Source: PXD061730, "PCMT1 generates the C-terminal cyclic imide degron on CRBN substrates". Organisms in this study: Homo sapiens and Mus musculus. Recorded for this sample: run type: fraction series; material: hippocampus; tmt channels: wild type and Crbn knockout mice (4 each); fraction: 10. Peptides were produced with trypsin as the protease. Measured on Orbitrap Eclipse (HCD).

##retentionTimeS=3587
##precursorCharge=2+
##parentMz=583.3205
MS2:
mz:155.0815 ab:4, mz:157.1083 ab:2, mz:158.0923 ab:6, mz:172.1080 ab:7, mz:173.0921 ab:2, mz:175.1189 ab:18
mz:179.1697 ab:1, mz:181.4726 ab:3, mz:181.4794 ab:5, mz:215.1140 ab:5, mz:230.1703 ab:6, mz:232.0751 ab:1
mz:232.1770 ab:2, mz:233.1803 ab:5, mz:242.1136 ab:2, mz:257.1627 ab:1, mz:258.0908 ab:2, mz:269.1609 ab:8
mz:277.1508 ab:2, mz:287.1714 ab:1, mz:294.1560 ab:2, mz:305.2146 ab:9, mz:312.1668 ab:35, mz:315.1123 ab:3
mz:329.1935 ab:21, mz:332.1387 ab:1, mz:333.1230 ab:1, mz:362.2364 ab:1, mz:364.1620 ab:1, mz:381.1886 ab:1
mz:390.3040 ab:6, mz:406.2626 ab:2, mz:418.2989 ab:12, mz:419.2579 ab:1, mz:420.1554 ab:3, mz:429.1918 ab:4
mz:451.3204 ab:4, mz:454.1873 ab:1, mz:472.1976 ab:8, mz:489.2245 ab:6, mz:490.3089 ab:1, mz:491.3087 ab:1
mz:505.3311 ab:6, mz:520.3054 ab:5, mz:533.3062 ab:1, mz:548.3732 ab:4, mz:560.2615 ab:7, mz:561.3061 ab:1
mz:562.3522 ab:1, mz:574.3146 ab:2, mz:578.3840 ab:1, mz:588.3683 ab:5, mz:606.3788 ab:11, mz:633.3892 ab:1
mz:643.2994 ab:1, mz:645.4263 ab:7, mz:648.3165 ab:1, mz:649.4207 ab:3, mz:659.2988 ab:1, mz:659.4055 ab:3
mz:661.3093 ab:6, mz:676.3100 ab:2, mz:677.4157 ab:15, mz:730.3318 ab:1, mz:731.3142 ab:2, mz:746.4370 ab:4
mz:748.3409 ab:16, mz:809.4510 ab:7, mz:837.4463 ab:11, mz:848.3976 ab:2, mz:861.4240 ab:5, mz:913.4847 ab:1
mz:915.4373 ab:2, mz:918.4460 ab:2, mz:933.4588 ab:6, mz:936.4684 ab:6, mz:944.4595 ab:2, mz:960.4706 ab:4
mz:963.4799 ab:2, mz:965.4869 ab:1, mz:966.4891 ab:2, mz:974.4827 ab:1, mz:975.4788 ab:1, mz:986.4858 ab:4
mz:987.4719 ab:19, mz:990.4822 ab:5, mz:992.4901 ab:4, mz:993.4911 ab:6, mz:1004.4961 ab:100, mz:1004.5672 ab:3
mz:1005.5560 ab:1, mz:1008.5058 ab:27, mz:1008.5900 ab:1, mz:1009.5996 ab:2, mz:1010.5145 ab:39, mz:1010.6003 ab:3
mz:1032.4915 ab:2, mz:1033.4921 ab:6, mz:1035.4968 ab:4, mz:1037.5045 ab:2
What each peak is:
175.12: y1
329.19: y3
489.22: y4
560.26: y5
661.31: y6
748.34: y7
418.30: b1
505.33: b2
606.38: b3
677.42: b4
837.45: b5
157.11: y1-H2O
158.09: y1-NH3
215.11: y2-NH3
312.17: y3-NH3
472.20: y4-NH3
643.30: y6-H2O
730.33: y7-H2O
731.31: y7-NH3
588.37: b3-H2O
659.41: b4-H2O
390.30: a1
578.38: a3
649.42: a4
809.45: a5
574.31: p-H2O++
315.11: internal C(cam)PG
333.12: internal TAC(cam)
420.16: internal STAC(cam)
305.21: tag ion
Peptide matches:
  (tmtpro)-LSTAC(cam)PGR - very strong
Chemical formula: C42[13C]7H85N13[15N]2O15S
Monoisotopic mass: 1164.6246 Da
Explained intensity: 39%
Cleavages seen: 6 of 7
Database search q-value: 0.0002
Order not shown by the fragments: P6-G7